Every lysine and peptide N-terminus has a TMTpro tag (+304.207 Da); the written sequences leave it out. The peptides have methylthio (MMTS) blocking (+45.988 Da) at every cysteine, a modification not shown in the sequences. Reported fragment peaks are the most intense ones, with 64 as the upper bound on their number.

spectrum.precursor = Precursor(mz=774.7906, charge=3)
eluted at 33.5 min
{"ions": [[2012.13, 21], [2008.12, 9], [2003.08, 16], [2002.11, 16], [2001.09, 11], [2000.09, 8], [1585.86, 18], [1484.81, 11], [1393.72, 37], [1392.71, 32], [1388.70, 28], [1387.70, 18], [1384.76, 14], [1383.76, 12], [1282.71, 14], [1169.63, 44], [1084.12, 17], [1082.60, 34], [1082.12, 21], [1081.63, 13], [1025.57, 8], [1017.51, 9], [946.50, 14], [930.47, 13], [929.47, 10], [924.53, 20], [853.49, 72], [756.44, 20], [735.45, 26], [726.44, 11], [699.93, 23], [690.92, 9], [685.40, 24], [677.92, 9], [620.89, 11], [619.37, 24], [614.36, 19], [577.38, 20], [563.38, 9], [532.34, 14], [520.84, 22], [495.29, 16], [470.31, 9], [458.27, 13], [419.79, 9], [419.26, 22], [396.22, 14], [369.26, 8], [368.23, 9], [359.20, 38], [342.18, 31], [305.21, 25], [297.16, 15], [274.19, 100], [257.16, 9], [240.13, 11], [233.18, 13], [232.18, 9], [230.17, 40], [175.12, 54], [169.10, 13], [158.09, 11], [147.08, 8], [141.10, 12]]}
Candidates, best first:
1. KTTTLSGTAPAAGVVPSR	99%
Calculated mass: 2321.3564 Da; Error: -2.8 ppm; Share of listed intensity explained: 56%; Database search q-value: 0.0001; From protein: Microtubule-associated protein 4 (MAP4, P27816); Position in protein: 871-888; Taxon: Homo sapiens; Measured neutral mass: 2321.350 Da; Order taken from the database: G13-V14, P16-S17
Peak annotations: internal AP-CO (141.10), y1-NH3 (158.09), internal AP (169.10), y1 (175.12), internal APA (240.13), internal PAAG (297.16), tag ion (305.21), y3-NH3 (342.18), y3 (359.20), b1²⁺ (369.26), internal PAAGV (396.22), b2²⁺ (419.79), y4 (458.27), b3²⁺ (470.31), internal PAAGVV (495.29), b4²⁺ (520.84), b5²⁺ (577.38), y6 (614.36), b6²⁺ (620.89), y7 (685.40), b8-H2O²⁺ (690.92), b8²⁺ (699.93), b9-H2O²⁺ (726.44), b9²⁺ (735.45), y8 (756.44), y9 (853.49), y10 (924.53), y11 (1025.57), y12 (1082.60), y13 (1169.63), y14 (1282.71), y15 (1383.76), y15 13C (1384.76), y16 (1484.81), y17 (1585.86)

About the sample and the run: Taxonomy: Homo sapiens. Sample conditions: strain: LNCaP; material: nuclear lysate. Enzyme: trypsin. The instrument in this experiment was Orbitrap Exploris 480; ions were fragmented by HCD.